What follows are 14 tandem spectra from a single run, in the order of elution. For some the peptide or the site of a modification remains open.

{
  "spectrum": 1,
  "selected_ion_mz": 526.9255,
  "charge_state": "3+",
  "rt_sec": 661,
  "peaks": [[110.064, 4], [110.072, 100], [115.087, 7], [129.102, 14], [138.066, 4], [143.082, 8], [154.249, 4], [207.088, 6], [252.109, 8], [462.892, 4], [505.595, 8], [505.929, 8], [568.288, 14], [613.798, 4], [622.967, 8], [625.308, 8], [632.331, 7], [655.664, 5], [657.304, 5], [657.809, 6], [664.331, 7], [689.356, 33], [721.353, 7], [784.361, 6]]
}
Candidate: HNFGM(+15.99)ARPEGYRK, probability 0.60
Fragment annotation: 110.07 -> imm H | 129.10 -> y1-H2O | 252.11 -> b2 | 505.60 -> precursor-CH4SO^3+ | 505.93 -> precursor-CH4SO^3+ 13C | 632.33 -> y11-CH4SO^2+ | 664.33 -> y11^2+ | 689.36 -> y12-CH4SO^2+ | 721.35 -> y12^2+

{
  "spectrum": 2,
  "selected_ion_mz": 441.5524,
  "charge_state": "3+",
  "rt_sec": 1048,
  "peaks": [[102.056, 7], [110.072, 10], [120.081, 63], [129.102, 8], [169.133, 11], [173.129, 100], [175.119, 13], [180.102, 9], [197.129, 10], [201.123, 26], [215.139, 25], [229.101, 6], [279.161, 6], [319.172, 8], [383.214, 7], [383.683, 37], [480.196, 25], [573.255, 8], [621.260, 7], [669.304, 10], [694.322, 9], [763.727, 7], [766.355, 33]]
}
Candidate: SLELNPGNDHAR, probability 0.90
Protein: Beta-lactamase (CCNA_00611, A0A0H3C672)
Fragment annotation: 102.06 -> imm E | 110.07 -> imm H | 173.13 -> a2 | 175.12 -> y1 | 201.12 -> b2 | 383.21 -> y3 | 383.68 -> y7^2+ | 669.30 -> y6 | 766.36 -> y7

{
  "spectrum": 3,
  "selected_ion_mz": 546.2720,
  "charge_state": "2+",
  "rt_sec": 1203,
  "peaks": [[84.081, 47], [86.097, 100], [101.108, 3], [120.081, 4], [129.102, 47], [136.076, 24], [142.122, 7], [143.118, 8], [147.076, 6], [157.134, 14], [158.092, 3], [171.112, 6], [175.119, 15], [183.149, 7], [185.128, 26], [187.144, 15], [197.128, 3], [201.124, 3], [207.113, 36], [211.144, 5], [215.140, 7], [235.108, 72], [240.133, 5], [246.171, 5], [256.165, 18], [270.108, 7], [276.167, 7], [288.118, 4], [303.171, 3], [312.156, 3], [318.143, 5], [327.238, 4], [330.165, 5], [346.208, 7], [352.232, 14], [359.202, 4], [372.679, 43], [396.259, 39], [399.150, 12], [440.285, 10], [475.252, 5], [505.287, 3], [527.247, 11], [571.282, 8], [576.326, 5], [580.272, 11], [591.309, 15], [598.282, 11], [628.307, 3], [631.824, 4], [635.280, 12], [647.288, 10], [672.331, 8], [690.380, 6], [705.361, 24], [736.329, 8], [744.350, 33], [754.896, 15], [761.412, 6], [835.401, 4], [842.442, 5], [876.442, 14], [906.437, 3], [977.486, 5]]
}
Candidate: YALPGDEKAQ, probability 0.99
Protein: NADH-quinone oxidoreductase subunit C (nuoC, Q9A6X2)
Fragment annotation: 84.08 -> imm K-NH3 | 86.10 -> imm L/I | 101.11 -> imm K | 136.08 -> imm Y | 147.08 -> y1 | 207.11 -> a2 | 235.11 -> b2 | 270.11 -> int. PGD | 346.21 -> y3 | 372.68 -> y7^2+ | 399.15 -> int. PGDE | 475.25 -> y4 | 527.25 -> int. PGDEK | 598.28 -> int. PGDEKA | 744.35 -> y7
Further peaks fit a co-eluting peptide: LAAVTPDM(+15.99)TR [z=2] - 175.12 -> y1 | 185.13 -> b2 | 256.17 -> b3 | 276.17 -> y2 | 635.28 -> y5 | 736.33 -> y6 | 835.40 -> y7 | 906.44 -> y8

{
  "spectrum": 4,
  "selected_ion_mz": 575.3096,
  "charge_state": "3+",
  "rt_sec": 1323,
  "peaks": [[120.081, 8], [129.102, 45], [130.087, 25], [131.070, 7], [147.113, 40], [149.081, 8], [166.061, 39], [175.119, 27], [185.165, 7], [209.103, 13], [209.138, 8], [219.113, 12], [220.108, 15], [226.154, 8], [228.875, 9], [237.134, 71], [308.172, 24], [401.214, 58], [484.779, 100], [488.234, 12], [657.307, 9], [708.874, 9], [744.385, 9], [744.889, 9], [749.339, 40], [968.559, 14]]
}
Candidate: VHAFVSDPPRGAETLK, probability 0.90
Protein: Pyocin large subunit family protein (CCNA_03826, A0A0H3CE66)
Fragment annotation: 120.08 -> imm F | 129.10 -> y1-H2O | 130.09 -> y1-NH3 | 147.11 -> y1 | 209.10 -> int. HA | 209.14 -> a2 | 219.11 -> int. AF | 237.13 -> b2 | 308.17 -> b3 | 484.78 -> y9^2+ | 708.87 -> y13^2+ | 744.39 -> y14^2+ | 744.89 -> y14^2+ 13C | 968.56 -> y9

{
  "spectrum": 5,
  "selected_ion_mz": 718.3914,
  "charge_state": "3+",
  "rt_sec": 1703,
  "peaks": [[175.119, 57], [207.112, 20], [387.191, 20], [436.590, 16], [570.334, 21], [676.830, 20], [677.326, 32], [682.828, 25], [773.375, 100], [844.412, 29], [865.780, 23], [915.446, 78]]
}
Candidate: KLKQEAEAIGAVAAPTDVADR, probability 0.90
Protein: Short chain dehydrogenase (CCNA_03799, A0A0H3CG21)
Fragment annotation: 175.12 -> y1 | 387.19 -> y7^2+ | 773.38 -> y7 | 844.41 -> y8 | 915.45 -> y9

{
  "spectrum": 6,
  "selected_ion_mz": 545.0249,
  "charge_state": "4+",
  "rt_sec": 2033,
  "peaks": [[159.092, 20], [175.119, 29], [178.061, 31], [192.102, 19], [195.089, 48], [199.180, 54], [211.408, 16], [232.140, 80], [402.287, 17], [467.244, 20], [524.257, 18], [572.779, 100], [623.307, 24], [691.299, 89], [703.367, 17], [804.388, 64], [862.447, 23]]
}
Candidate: GHKLWFYTPDKLSQEDGR, probability 0.90
Protein: Glutathione synthetase (gshB, Q9ABS9)
Fragment annotation: 159.09 -> imm W | 175.12 -> y1 | 195.09 -> b2 | 232.14 -> y2 | 524.26 -> y9^2+ | 572.78 -> y10^2+ | 623.31 -> b10^2+ | 691.30 -> y6 | 804.39 -> y7

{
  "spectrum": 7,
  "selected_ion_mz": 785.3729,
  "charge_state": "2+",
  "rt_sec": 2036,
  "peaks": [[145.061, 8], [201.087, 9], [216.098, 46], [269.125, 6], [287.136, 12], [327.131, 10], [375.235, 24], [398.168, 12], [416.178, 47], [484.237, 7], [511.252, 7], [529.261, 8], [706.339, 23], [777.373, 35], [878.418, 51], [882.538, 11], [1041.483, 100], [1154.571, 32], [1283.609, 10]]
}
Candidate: SGAAEIYTASEDLSR, probability 0.99
Protein: Methyl-accepting chemotaxis protein (CCNA_03247, A0A0H3CEE6)
Fragment annotation: 145.06 -> b2 | 201.09 -> int. AE | 216.10 -> b3 | 269.13 -> b4-H2O | 287.14 -> b4 | 375.24 -> y3 | 398.17 -> b5-H2O | 416.18 -> b5 | 511.25 -> b6-H2O | 529.26 -> b6 | 706.34 -> y6 | 777.37 -> y7 | 878.42 -> y8 | 1041.48 -> y9 | 1154.57 -> y10 | 1283.61 -> y11

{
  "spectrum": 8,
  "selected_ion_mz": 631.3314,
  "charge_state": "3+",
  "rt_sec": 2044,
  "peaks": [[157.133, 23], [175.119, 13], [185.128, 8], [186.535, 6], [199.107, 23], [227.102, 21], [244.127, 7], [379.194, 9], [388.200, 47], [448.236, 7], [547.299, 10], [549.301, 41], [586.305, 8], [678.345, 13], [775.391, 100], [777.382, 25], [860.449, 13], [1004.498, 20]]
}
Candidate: LKAYDDAIGGLPETTATR, probability 0.90
Protein: Ubiquinol-cytochrome C reductase chaperone (CCNA_01429, A0A0H3C9C4)
Fragment annotation: 157.13 -> int. AI-CO | 175.12 -> y1 | 185.13 -> int. AI | 199.11 -> int. PE-CO | 227.10 -> int. PE | 379.19 -> y7-H2O^2+ | 388.20 -> y7^2+ | 549.30 -> y5 | 678.35 -> y6 | 775.39 -> y7 | 777.38 -> b7 | 1004.50 -> b10

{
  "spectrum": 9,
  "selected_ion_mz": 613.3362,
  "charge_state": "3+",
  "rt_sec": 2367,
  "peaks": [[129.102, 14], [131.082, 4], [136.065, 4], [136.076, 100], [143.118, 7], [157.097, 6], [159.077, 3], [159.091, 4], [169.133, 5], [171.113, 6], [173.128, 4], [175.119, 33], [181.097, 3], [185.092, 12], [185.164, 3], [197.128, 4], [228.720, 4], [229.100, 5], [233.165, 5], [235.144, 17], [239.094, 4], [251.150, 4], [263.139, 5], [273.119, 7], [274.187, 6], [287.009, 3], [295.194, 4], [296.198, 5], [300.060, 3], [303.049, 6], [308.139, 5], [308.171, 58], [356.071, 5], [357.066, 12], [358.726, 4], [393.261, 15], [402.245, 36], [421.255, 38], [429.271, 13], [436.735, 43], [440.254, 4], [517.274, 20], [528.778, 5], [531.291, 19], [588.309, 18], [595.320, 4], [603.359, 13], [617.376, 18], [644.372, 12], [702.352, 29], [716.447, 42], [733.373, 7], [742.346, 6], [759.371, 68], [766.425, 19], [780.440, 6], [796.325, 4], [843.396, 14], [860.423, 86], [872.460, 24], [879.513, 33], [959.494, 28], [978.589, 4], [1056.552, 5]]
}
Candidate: LGHIPVVYVTGNADQVR, probability 0.99
Protein: Two-component receiver domain protein (CCNA_02659, A0A0H3C9M1)
Fragment annotation: 131.08 -> int. TG-CO | 136.08 -> imm Y | 143.12 -> a2 | 159.08 -> int. TG | 169.13 -> int. PV-CO | 171.11 -> b2 | 175.12 -> y1 | 197.13 -> int. PV | 235.14 -> int. VY-CO | 251.15 -> int. HI | 263.14 -> int. VY | 273.12 -> int. TGN | 274.19 -> y2 | 296.20 -> int. PVV | 308.17 -> b3 | 358.73 -> b7^2+ | 393.26 -> a4 | 402.25 -> y3 | 421.26 -> b4 | 440.25 -> b8^2+ | 517.27 -> y4 | 588.31 -> y5 | 617.38 -> b6 | 702.35 -> y6 | 716.45 -> b7 | 742.35 -> y7-NH3 | 759.37 -> y7 | 843.40 -> y8-NH3 | 860.42 -> y8 | 879.51 -> b8 | 959.49 -> y9
Further peaks fit a co-eluting peptide: VAPSPMIGDLAR [z=2] - 531.29 -> y5 | 644.37 -> y6 | 872.46 -> y8 | 1056.55 -> y10

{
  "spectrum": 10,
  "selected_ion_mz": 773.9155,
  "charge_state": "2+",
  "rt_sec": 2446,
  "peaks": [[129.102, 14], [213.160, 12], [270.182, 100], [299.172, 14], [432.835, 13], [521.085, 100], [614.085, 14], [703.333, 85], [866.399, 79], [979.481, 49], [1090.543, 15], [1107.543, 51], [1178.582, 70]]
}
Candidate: GVLVAQIYPGSSAER, probability 0.90
Protein: DegP/HtrA-family serine protease (CCNA_01341, A0A0H3C696)
Fragment annotation: 129.10 -> a2 | 213.16 -> int. VL | 270.18 -> b3 | 299.17 -> int. VAQ | 703.33 -> y7 | 866.40 -> y8 | 979.48 -> y9 | 1107.54 -> y10 | 1178.58 -> y11

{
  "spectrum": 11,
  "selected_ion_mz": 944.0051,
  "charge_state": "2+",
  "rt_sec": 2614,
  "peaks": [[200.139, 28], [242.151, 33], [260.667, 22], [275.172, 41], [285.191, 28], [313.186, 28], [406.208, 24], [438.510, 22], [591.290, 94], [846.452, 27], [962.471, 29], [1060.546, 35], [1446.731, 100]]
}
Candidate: LAGAKGDTLVDAAIGQMGAK, probability 0.90
Protein: ATP synthase subunit b (atpF, Q9AB66)
Fragment annotation: 200.14 -> y2-H2O | 242.15 -> b3 | 275.17 -> y3 | 285.19 -> a4 | 313.19 -> b4 | 406.21 -> y4 | 591.29 -> y6 | 846.45 -> y9 | 1060.55 -> y11 | 1446.73 -> y15

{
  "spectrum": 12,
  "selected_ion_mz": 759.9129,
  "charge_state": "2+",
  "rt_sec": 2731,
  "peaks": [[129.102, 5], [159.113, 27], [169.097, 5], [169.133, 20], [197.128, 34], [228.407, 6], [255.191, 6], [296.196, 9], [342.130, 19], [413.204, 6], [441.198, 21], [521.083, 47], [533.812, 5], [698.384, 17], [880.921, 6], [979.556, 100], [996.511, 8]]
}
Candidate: DEPVVPAIPETPVR, probability 0.90
Protein: NADH-quinone oxidoreductase subunit D (nuoD, A0A0H3C9C5)
Fragment annotation: 169.10 -> int. PA | 169.13 -> int. PV-CO | 197.13 -> int. PV | 296.20 -> int. PVV | 342.13 -> b3 | 413.20 -> a4 | 441.20 -> b4 | 698.38 -> y6 | 979.56 -> y9

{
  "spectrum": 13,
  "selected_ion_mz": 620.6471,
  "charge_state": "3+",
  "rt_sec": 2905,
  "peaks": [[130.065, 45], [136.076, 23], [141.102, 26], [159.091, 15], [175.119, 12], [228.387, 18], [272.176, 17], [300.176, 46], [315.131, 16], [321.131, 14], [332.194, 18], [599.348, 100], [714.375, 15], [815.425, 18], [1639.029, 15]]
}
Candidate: IWAQDAVNFTDPAVNAK, probability 0.90
Protein: beta-glucosidase (CCNA_03149, A0A0H3CBJ4)
Fragment annotation: 159.09 -> imm W | 272.18 -> a2 | 300.18 -> b2 | 315.13 -> int. AQD | 332.19 -> y3 | 599.35 -> y6 | 714.38 -> y7 | 815.43 -> y8

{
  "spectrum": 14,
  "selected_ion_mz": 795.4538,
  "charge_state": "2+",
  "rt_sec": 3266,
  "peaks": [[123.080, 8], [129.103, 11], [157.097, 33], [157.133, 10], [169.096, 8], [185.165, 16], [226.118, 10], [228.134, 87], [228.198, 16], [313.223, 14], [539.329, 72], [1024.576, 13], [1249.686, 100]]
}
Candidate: GVAIPQSGDLIPPIGR, probability 0.90
Protein: Dual-specificity RNA pseudouridine synthase RluF (CCNA_00898, A0A0H3C4W2)
Fragment annotation: 129.10 -> a2 | 157.10 -> b2 | 226.12 -> int. PQ | 228.13 -> b3 | 539.33 -> y5 | 1024.58 -> y10 | 1249.69 -> y12

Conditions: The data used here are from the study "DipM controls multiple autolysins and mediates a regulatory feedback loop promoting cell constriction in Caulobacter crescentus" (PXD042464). Species sampled: Caulobacter vibrioides. Formaldehyde-crosslinked cells grown in M2G with xylose were lysed (French press, Triton X-100), anti-FLAG magnetic bead pull-down, on-bead trypsin digestion, C18 cleanup, LC-MS/MS on Q Exactive Plus. Sample details: strain: NA1000 derivative; material: cells; extract: anti-FLAG co-immunoprecipitation after formaldehyde crosslinking. For digestion, trypsin was used. Fragmentation: HCD; instrument: Q Exactive Plus.